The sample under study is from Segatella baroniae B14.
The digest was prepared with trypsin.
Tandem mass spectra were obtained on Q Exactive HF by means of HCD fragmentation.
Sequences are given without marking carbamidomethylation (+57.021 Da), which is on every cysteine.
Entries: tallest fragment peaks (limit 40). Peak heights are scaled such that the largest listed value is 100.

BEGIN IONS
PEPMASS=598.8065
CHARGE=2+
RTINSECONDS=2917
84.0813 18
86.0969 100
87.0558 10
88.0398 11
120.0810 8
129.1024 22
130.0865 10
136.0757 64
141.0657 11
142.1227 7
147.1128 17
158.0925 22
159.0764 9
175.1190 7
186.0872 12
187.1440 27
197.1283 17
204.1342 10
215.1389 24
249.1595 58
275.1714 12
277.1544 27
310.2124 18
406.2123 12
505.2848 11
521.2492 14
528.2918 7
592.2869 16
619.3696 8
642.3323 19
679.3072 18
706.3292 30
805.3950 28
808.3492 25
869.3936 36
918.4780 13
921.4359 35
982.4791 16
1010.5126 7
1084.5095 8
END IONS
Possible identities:
#1 ITIYNAAM[Oxidation]AGR - 99%
Theoretical neutral mass: 1195.6019 Da; Cleavages seen: 6 of 10; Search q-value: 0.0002; Source protein: Lipolytic enzyme, G-D-S-L family (PBR_1745, D8DYC4); Location: 340-350; Observed mass: 1195.598 Da
Annotation:
- y1, 175.1190
- y5, 521.2492
- y6, 592.2869
- y7, 706.3292
- y8, 869.3936
- y9, 982.4791
- b2, 215.1389
- y1-NH3, 158.0925
- y6-CH4SO, 528.2918
- y7-CH4SO, 642.3323
- y8-CH4SO, 805.3950
- y9-CH4SO, 918.4780
- b2-H2O, 197.1283
- b3-H2O, 310.2124
- a2, 187.1440
- internal NA, 186.0872
- internal IY-CO, 249.1595
- internal IY, 277.1544
- immonium L/I, 86.0969
- immonium N, 87.0558
- immonium Y, 136.0757